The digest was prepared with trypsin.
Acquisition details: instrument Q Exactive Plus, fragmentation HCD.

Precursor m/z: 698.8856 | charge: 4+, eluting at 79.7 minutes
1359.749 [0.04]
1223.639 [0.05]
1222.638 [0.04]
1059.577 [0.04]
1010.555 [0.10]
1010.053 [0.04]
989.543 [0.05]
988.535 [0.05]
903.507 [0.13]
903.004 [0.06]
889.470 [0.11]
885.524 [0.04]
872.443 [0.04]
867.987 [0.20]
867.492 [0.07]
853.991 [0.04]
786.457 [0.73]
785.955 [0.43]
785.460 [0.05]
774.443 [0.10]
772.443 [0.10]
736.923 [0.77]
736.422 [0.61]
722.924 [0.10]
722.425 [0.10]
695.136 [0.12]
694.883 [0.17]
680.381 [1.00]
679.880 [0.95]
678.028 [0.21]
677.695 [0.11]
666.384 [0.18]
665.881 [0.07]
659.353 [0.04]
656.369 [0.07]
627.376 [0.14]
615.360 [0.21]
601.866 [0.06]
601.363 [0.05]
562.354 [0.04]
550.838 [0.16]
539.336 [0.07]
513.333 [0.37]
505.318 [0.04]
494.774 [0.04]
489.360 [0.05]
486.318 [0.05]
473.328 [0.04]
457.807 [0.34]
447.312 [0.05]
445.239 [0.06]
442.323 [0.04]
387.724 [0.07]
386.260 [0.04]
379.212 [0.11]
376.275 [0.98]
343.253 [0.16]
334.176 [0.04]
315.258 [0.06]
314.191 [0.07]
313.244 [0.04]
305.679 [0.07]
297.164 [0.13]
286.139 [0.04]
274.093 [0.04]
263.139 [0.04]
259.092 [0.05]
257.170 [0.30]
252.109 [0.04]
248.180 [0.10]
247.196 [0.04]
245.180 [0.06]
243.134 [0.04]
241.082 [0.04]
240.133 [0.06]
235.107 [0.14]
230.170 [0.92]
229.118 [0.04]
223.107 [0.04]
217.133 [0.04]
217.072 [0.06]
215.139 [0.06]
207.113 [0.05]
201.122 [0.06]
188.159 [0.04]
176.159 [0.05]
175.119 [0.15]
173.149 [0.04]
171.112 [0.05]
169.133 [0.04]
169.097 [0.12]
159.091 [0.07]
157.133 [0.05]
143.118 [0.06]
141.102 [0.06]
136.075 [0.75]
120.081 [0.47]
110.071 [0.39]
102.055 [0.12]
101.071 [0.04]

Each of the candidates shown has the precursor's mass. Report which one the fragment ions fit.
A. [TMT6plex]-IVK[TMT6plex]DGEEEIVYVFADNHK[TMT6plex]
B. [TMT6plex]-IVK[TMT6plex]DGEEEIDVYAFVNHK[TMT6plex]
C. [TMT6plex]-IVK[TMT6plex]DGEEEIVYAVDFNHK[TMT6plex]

(C)
In terms of matched b and y ions, the counts are 17 for A, 13 for B and 26 for C.

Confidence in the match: confident
Peak assignments: 102.055 imm E; 110.071 imm H; 120.081 imm F; 136.075 imm Y; 143.118 internal AV-CO; 171.112 internal AV; 207.113 internal YA-CO; 215.139 internal EI-CO; 230.170 intact tag; 235.107 internal YA; 241.082 internal EE-H2O; 243.134 internal EI; 252.109 internal NH; 257.170 y_2^2; 259.092 internal EE; 263.139 internal VY; 286.139 internal AVD; 297.164 y_5^3; 305.679 y_3-NH3^2; 314.191 y_3^2; 315.258 a_1; 334.176 internal VYA; 343.253 b_1; 376.275 y_1; 379.212 y_4-NH3^2; 387.724 y_4^2; 442.323 b_2; 445.239 y_5^2; 457.807 b_4^2; 486.318 b_5^2; 494.774 y_6^2; 513.333 y_2; 550.838 b_6^2; 615.360 b_7^2; 627.376 y_3; 659.353 internal K[TMT6plex]DGE; 679.880 b_8^2; 680.381 b_8^2 M+1; 736.422 b_9^2; 736.923 b_9^2 M+1; 774.443 y_4; 785.955 b_10^2; 786.457 b_10^2 M+1; 867.492 b_11^2; 872.443 y_5-NH3; 889.470 y_5; 903.004 b_12^2; 903.507 b_12^2 M+1; 988.535 y_6; 989.543 y_6 M+1; 1010.053 b_14^2; 1010.555 b_14^2 M+1; 1059.577 y_7; 1222.638 y_8; 1223.639 y_8 M+1